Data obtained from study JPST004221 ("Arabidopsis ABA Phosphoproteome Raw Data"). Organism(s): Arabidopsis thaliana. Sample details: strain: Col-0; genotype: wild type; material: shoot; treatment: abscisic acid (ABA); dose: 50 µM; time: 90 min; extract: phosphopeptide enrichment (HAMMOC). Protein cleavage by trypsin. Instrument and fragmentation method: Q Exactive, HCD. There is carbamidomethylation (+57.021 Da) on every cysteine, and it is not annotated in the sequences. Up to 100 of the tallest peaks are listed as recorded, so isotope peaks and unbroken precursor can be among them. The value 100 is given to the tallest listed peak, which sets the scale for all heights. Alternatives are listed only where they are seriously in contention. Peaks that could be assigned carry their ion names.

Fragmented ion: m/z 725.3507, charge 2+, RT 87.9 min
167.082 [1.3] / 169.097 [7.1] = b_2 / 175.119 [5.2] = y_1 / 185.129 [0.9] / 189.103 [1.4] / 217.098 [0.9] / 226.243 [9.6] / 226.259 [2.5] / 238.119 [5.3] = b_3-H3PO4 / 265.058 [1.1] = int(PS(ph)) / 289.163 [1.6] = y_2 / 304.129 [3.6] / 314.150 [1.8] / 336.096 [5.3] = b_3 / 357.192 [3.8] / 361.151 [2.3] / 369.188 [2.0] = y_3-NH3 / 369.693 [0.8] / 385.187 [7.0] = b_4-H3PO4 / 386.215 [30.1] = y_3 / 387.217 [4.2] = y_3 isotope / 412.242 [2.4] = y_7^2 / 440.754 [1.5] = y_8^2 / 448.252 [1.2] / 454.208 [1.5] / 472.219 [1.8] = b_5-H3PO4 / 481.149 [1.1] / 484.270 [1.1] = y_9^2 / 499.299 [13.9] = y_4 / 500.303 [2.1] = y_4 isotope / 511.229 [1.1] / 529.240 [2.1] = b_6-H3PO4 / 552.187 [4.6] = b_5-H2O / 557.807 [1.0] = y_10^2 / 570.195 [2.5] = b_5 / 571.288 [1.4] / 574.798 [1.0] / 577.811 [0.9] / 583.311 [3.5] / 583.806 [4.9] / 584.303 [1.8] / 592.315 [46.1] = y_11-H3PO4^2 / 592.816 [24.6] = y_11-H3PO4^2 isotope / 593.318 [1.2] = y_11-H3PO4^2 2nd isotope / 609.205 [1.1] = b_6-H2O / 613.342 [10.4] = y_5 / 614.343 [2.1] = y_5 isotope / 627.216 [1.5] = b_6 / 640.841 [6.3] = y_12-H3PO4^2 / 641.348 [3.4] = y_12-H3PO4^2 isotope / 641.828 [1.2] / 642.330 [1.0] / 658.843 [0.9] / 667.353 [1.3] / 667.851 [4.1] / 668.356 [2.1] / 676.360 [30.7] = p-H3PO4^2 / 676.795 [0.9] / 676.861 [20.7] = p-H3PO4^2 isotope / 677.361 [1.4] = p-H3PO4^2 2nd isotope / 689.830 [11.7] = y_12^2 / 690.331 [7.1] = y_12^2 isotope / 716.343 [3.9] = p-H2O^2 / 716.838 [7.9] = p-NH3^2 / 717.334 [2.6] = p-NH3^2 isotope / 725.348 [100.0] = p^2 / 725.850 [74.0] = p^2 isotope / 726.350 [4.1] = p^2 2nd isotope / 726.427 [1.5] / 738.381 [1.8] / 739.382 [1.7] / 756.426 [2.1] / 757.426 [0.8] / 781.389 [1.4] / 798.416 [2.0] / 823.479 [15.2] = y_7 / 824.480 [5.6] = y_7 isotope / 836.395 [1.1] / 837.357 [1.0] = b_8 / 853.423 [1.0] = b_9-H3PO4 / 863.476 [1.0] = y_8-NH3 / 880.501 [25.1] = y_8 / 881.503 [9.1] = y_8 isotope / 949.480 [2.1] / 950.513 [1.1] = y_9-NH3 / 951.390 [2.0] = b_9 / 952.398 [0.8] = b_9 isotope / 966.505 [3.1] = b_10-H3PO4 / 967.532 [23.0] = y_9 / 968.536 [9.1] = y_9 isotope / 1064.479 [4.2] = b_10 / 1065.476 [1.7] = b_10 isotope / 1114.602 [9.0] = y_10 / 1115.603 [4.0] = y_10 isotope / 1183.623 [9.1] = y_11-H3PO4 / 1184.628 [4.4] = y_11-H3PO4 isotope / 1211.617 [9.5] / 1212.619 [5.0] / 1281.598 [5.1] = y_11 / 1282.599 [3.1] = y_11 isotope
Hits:
1) APS(ph)FSGPLNLPNR: 0.99
Chemical formula: C61H97N18O21P; Theoretical neutral mass: 1448.6813 Da; Error: +3.8 ppm; Bond coverage: 11 of 12; Order not shown by the fragments: P7-L8